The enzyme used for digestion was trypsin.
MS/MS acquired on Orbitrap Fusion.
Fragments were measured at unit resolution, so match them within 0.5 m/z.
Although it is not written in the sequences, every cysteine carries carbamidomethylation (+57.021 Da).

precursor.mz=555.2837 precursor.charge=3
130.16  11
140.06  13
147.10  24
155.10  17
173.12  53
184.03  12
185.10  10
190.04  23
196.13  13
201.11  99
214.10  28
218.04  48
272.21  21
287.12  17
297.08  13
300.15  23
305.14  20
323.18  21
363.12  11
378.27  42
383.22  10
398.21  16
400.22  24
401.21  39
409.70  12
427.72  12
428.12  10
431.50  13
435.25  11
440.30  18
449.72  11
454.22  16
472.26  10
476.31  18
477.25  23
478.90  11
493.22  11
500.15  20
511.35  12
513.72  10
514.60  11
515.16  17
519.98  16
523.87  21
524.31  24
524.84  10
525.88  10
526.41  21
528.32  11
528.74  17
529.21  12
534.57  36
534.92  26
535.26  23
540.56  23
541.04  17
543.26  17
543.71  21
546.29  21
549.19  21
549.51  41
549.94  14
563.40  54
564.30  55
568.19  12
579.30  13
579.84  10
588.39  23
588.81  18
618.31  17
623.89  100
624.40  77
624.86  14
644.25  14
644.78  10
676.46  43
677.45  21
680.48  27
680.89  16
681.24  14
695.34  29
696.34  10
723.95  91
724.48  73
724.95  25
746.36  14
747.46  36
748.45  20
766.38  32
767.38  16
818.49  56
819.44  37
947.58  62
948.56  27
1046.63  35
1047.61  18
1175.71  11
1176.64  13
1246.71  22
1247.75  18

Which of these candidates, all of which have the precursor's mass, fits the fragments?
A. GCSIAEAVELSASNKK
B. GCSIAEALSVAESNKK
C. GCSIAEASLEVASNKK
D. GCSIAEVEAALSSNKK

GCSIAEVEAALSSNKK, choice D.

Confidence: 0.99
Annotation: y1-17 (130.16), y1 (147.10), b2 (218.04), b3-18 (287.12), b3 (305.14), b4-18 (400.22), y8^2 (409.70), y4 (476.31), y10^2 (523.87), y5-17 (546.29), p-18^3 (549.51), y5 (563.40), y11^2 (588.39), b6 (618.31), y12^2 (623.89), y6 (676.46), y6 isotope (677.45), y13^2 (680.48), b14^2 (695.34), y14^2 (723.95), y7 (747.46), y7 isotope (748.45), y8 (818.49), y8 isotope (819.44), y9 (947.58), y9 isotope (948.56), y10 (1046.63), y10 isotope (1047.61), y11 (1175.71), y12 (1246.71), y12 isotope (1247.75)